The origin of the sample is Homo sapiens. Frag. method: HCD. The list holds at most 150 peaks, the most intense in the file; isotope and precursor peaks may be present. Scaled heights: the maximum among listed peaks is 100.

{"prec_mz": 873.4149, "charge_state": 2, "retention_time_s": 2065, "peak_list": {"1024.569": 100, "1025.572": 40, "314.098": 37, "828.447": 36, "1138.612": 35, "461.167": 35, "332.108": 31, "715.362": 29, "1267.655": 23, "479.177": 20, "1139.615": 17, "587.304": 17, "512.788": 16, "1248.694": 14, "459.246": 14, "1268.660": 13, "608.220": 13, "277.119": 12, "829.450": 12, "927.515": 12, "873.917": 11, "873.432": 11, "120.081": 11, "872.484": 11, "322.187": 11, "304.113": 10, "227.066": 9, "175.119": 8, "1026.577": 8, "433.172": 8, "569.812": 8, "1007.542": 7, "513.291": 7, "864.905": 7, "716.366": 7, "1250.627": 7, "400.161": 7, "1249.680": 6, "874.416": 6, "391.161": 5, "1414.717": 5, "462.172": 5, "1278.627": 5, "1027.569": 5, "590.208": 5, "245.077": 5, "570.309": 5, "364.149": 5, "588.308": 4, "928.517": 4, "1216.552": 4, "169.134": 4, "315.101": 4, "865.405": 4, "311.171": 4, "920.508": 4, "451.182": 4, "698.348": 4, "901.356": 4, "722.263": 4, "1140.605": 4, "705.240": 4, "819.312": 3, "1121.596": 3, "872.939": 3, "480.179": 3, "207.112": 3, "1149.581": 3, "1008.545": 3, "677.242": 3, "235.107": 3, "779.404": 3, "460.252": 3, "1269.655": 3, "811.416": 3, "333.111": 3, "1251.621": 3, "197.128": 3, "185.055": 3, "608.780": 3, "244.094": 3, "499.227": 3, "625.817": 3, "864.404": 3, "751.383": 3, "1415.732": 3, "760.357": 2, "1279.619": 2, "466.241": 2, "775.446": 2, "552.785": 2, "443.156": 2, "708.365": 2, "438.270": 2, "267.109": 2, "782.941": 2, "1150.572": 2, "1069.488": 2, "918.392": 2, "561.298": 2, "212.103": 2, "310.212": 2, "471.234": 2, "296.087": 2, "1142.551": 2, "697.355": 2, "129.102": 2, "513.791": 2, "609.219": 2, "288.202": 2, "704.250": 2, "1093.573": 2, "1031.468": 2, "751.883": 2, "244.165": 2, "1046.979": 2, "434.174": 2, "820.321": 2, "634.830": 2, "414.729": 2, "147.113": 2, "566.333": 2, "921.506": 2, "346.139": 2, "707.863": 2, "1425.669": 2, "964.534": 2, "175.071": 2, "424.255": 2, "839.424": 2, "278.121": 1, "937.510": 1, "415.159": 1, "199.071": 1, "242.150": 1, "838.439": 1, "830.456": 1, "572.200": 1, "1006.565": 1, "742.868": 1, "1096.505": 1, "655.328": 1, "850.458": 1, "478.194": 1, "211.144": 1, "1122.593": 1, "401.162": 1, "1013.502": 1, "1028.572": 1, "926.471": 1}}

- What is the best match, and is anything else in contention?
  (+42.01)-SDSFENPVLQQHFR - confident, 99%

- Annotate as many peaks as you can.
  F immonium: 120.081
int PV-CO: 169.134
y1: 175.119
int PV: 197.128
int SF-CO: 207.112
int NP: 212.103
b2-H2O: 227.066
int SF: 235.107
int LQ: 242.150
int EN: 244.094
b2: 245.077
int FE: 277.119
int FE isotope: 278.121
a3: 304.113
int PVL: 310.212
int NPV: 311.171
b3-H2O: 314.098
b3-H2O isotope: 315.101
y2: 322.187
b3: 332.108
b3 isotope: 333.111
int SFE-H2O: 346.139
int SFE: 364.149
int FEN: 391.161
int NPVL: 424.255
int PVLQ: 438.270
a4: 451.182
y3: 459.246
y3 isotope: 460.252
b4-H2O: 461.167
b4-H2O isotope: 462.172
int SFEN: 478.194
b4: 479.177
b4 isotope: 480.179
y8(2+): 512.788
y8(2+) isotope: 513.291
y8(2+) 2nd isotope: 513.791
y9-NH3(2+): 561.298
int PVLQQ: 566.333
y9(2+): 569.812
y9(2+) isotope: 570.309
y4: 587.304
y4 isotope: 588.308
b5-H2O: 590.208
b5: 608.220
b5 isotope: 609.219
y10-NH3(2+): 625.817
b6-H2O: 704.250
b6-NH3: 705.240
y11(2+): 707.863
y11(2+) isotope: 708.365
y5: 715.362
y5 isotope: 716.366
b6: 722.263
y12-NH3(2+): 742.868
y12(2+): 751.383
y12(2+) isotope: 751.883
y6-NH3: 811.416
b7: 819.312
b7 isotope: 820.321
y6: 828.447
y6 isotope: 829.450
y6 2nd isotope: 830.456
precursor-H2O(2+): 864.404
precursor-NH3(2+): 864.905
precursor-NH3(2+) isotope: 865.405
b8-NH3: 901.356
b8: 918.392
y7: 927.515
y7 isotope: 928.517
y8-NH3: 1007.542
y8-NH3 isotope: 1008.545
y8: 1024.569
y8 isotope: 1025.572
y8 2nd isotope: 1026.577
b9: 1031.468
y9: 1138.612
y9 isotope: 1139.615
y10-NH3: 1250.627
y10-NH3 isotope: 1251.621
y10: 1267.655
y10 isotope: 1268.660
y10 2nd isotope: 1269.655
y11: 1414.717

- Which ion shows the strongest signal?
  Peak at m/z 1024.569, assigned y8: the last 8 residues (PVLQQHFR), charge 1+.

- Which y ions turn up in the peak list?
  y1, y2, y3, y4, y5, y6, y7, y8, y9, y10, y11 and y12.

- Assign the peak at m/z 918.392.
  The peak at m/z 918.392 is the ion b8, which here means the first 8 residues (SDSFENPV), charge 1+.